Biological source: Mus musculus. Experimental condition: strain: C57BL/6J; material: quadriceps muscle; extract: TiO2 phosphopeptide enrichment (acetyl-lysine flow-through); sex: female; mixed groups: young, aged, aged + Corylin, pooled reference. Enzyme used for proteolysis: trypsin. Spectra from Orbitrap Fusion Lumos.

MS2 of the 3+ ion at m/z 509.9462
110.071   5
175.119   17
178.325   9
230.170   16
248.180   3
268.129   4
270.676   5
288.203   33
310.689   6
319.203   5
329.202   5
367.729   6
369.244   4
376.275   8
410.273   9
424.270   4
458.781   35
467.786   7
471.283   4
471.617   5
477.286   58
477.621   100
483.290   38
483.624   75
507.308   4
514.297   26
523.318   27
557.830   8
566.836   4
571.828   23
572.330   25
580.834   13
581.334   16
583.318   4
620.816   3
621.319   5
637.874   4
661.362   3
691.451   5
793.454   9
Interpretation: [TMT6plex]-RPGPPLS[Phospho]PEIR [very high, 99%]
Explained intensity: 64%; Protein: Chromosome alignment-maintaining phosphoprotein 1 (Champ1, Q8K327); Organism: Mus musculus; Order taken from the database: R1-G3, P8-E9
Labelled peaks: y1 = 175.119 | intact tag = 230.170 | b3++ = 270.676 | y2 = 288.203 | b4-NH3++ = 310.689 | b4++ = 319.203 | b5++ = 367.729 | b6++ = 424.270 | b7-H3PO4++ = 458.781 | precursor-H3PO4+++ = 477.286 | precursor-H3PO4+++ M+1 = 477.621 | b8-H3PO4++ = 507.308 | y4 = 514.297 | b3-NH3 = 523.318 | b9-H3PO4++ = 571.828 | b9-H3PO4++ M+1 = 572.330 | y5-H3PO4 = 583.318 | b9++ = 620.816 | b9++ M+1 = 621.319 | y7-H3PO4 = 793.454